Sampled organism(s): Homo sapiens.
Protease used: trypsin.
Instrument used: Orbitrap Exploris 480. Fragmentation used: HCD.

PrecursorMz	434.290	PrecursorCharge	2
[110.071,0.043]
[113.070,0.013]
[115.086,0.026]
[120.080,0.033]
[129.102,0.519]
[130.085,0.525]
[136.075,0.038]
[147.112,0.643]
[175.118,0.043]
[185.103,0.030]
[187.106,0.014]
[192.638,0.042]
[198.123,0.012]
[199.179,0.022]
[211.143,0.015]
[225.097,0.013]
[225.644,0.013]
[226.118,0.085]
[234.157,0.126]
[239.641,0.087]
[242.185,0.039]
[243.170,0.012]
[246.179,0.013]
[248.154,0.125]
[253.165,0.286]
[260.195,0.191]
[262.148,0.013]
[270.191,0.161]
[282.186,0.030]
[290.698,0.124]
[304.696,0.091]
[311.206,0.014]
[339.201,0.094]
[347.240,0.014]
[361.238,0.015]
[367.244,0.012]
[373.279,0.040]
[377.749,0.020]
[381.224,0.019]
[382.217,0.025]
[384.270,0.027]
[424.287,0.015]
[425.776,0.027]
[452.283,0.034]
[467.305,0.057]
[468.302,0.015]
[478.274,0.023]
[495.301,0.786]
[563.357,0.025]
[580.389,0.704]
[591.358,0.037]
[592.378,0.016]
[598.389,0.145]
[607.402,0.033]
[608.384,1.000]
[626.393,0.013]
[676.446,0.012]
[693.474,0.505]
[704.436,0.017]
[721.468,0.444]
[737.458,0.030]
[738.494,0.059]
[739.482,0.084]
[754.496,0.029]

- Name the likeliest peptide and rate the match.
  IRPQLLK
Match probability: 99%

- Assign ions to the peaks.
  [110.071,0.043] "?"
[113.070,0.013] "?"
[115.086,0.026] "?"
[120.080,0.033] "?"
[129.102,0.519] "y(1)-H2O"
[130.085,0.525] "y(1)-NH3"
[136.075,0.038] "?"
[147.112,0.643] "y(1)"
[175.118,0.043] "?"
[185.103,0.030] "?"
[187.106,0.014] "?"
[192.638,0.042] "?"
[198.123,0.012] "int PQ-CO"
[199.179,0.022] "?"
[211.143,0.015] "?"
[225.097,0.013] "?"
[225.644,0.013] "?"
[226.118,0.085] "int PQ"
[234.157,0.126] "?"
[239.641,0.087] "b(4)-NH3(2+)"
[242.185,0.039] "y(2)-H2O"
[243.170,0.012] "y(2)-NH3"
[246.179,0.013] "?"
[248.154,0.125] "b(4)(2+)"
[253.165,0.286] "b(2)-NH3"
[260.195,0.191] "y(2)"
[262.148,0.013] "?"
[270.191,0.161] "b(2)"
[282.186,0.030] "?"
[290.698,0.124] "?"
[304.696,0.091] "b(5)(2+)"
[311.206,0.014] "?"
[339.201,0.094] "int PQL"
[347.240,0.014] "?"
[361.238,0.015] "b(6)(2+)"
[367.244,0.012] "b(3)"
[373.279,0.040] "y(3)"
[377.749,0.020] "y(6)(2+)"
[381.224,0.019] "?"
[382.217,0.025] "int RPQ"
[384.270,0.027] "?"
[424.287,0.015] "?"
[425.776,0.027] "precursor-NH3(2+)"
[452.283,0.034] "int PQLL"
[467.305,0.057] "a(4)"
[468.302,0.015] "?"
[478.274,0.023] "b(4)-NH3"
[495.301,0.786] "b(4)"
[563.357,0.025] "?"
[580.389,0.704] "a(5)"
[591.358,0.037] "b(5)-NH3"
[592.378,0.016] "?"
[598.389,0.145] "y(5)"
[607.402,0.033] "?"
[608.384,1.000] "b(5)"
[626.393,0.013] "?"
[676.446,0.012] "?"
[693.474,0.505] "a(6)"
[704.436,0.017] "b(6)-NH3"
[721.468,0.444] "b(6)"
[737.458,0.030] "y(6)-NH3"
[738.494,0.059] "?"
[739.482,0.084] "?"
[754.496,0.029] "y(6)"

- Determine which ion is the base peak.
  m/z 608.384 is labelled b(5), which refers to the first 5 residues (IRPQL), charge 1+.

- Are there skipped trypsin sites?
  No.

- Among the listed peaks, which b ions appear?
  b2, b3, b4, b5 and b6.

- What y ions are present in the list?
  y1, y2, y3, y5 and y6.